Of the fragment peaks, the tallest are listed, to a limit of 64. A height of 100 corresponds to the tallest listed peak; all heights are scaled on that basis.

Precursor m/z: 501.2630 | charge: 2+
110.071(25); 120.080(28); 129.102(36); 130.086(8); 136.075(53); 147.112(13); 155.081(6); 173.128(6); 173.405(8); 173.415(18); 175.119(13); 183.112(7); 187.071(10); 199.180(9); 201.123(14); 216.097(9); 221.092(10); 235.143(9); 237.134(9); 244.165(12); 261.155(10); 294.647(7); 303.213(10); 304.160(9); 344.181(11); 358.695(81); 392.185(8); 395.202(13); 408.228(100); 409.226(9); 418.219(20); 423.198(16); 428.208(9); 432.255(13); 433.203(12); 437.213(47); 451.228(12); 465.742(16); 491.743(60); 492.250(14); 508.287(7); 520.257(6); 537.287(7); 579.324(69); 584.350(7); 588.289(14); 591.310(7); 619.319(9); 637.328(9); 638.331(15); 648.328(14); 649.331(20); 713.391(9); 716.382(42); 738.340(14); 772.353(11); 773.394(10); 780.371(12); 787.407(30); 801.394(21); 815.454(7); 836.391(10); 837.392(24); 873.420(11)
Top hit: ADVHFERK [confident]
Modifications: none
Chemical formula: C44H68N14O13
Calculated monoisotopic mass: 1000.5090 Da
Protein's organism: Homo sapiens
Measured neutral mass: 1000.511 Da
Ions assigned:
110.071(25) (imm(H)); 120.080(28) (imm(F)); 129.102(36) (y1-18); 130.086(8) (y1-17); 136.075(53) (unassigned); 147.112(13) (y1); 155.081(6) (unassigned); 173.128(6) (unassigned); 173.405(8) (unassigned); 173.415(18) (unassigned); 175.119(13) (unassigned); 183.112(7) (unassigned); 187.071(10) (b2); 199.180(9) (unassigned); 201.123(14) (unassigned); 216.097(9) (unassigned); 221.092(10) (unassigned); 235.143(9) (unassigned); 237.134(9) (int. VH); 244.165(12) (unassigned); 261.155(10) (unassigned); 294.647(7) (unassigned); 303.213(10) (y2); 304.160(9) (unassigned); 344.181(11) (unassigned); 358.695(81) (y5(2+)); 392.185(8) (unassigned); 395.202(13) (a4); 408.228(100) (y6(2+)); 409.226(9) (unassigned); 418.219(20) (unassigned); 423.198(16) (b4); 428.208(9) (b7(2+)); 432.255(13) (y3); 433.203(12) (unassigned); 437.213(47) (unassigned); 451.228(12) (unassigned); 465.742(16) (y7(2+)); 491.743(60) (unassigned); 492.250(14) (parent-18(2+)); 508.287(7) (unassigned); 520.257(6) (unassigned); 537.287(7) (unassigned); 579.324(69) (y4); 584.350(7) (unassigned); 588.289(14) (unassigned); 591.310(7) (unassigned); 619.319(9) (unassigned); 637.328(9) (unassigned); 638.331(15) (unassigned); 648.328(14) (unassigned); 649.331(20) (unassigned); 713.391(9) (unassigned); 716.382(42) (y5); 738.340(14) (unassigned); 772.353(11) (unassigned); 773.394(10) (unassigned); 780.371(12) (unassigned); 787.407(30) (unassigned); 801.394(21) (unassigned); 815.454(7) (y6); 836.391(10) (unassigned); 837.392(24) (b7-18); 873.420(11) (unassigned)

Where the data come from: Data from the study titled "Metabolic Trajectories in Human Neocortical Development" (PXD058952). The sample was obtained from Homo sapiens. Proteins were digested with trypsin. Instrument: Orbitrap Fusion (fragmentation by HCD).